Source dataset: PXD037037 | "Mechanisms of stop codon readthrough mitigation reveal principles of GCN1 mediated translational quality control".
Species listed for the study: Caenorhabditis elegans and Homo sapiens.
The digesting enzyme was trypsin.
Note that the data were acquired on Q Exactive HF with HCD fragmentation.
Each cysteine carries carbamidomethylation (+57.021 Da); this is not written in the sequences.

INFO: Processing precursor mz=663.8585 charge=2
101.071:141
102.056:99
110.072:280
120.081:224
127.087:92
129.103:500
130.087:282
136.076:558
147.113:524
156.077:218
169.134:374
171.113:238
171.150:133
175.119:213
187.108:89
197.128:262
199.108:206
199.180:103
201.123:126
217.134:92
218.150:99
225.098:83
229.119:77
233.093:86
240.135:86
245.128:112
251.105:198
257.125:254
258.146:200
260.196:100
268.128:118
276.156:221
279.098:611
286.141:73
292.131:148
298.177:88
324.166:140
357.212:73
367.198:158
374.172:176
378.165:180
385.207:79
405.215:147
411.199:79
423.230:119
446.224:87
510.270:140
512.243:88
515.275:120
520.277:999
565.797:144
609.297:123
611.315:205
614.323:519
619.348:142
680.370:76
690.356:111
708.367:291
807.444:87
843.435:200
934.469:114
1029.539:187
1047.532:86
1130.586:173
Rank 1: VPTSVSHVPFEK
Estimated confidence: secure
Monoisotopic mass: 1325.6980 Da
Matched intensity: 66%
Source protein: E1 ubiquitin-activating enzyme (uba-1, Q27481)
Organism: Caenorhabditis elegans
Order not fixed by the main ion series: S6-H7
Fragment assignments: 520.277 y4+, 147.113 y1+, 614.323 y11++, 129.103 y1-H2O+, 169.134 a2+, 708.367 b7+, 130.087 y1-NH3+, 110.072 imm H, 197.128 b2+, 171.113 internal PT-CO, 120.081 imm F, 276.156 y2+, 199.108 internal PT, 258.146 y2-H2O+, 843.435 y7+, 1029.539 y9+, 374.172 internal PFE, 1130.586 y10+, 367.198 b4-H2O+, 405.215 y3-H2O+, 565.797 y10++, 619.348 y5+, 324.166 internal VSH, 609.297 internal PTSVSH, 515.275 y9++, 423.230 y3+, 268.128 internal PTS-H2O, 245.128 internal PF, 690.356 b7-H2O+, 102.056 imm E, 217.134 internal PF-CO, 187.108 internal SV, 298.177 b3+, 807.444 b8+, 225.098 internal SH, 385.207 b4+, 411.199 internal SVSH, 680.370 a7+, 286.141 internal PTS, 357.212 a4+